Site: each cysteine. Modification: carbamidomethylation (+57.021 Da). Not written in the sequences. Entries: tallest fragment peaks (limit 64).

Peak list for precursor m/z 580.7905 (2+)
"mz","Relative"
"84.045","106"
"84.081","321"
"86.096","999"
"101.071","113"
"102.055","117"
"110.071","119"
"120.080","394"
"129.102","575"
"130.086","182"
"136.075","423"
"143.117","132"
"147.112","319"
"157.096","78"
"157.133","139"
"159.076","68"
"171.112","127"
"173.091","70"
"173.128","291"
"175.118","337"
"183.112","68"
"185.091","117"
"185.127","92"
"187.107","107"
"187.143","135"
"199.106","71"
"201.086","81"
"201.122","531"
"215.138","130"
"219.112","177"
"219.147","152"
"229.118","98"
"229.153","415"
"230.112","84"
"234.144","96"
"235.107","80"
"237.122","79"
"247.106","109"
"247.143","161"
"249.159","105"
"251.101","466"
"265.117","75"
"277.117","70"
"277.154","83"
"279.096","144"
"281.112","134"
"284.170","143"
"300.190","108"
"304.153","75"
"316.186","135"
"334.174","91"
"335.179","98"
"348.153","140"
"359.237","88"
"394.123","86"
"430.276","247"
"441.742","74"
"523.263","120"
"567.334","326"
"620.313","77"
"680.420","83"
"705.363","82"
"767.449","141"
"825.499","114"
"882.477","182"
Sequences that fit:
- DYDSLHAAIR (confidence 99%)
PTMs: none; Molecular formula: C50H77N15O17; Calculated monoisotopic mass: 1159.5622 Da; Error: +3.7 ppm; Intensity explained: 34%; Observed mass: 1159.566 Da; Order not shown by the fragments: D1-Y2, A8-I9
Marked peaks: 86.096 [immonium L/I]; 110.071 [immonium H]; 136.075 [immonium Y]; 175.118 [y1]; 251.101 [a2]; 279.096 [b2]; 284.170 [y5++]; 359.237 [y3]; 394.123 [b3]; 430.276 [y4]; 441.742 [y8++]; 567.334 [y5]; 680.420 [y6]; 767.449 [y7]; 882.477 [y8]

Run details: Protein cleavage by trypsin. Fragmentation by HCD; spectra measured on Q Exactive Plus.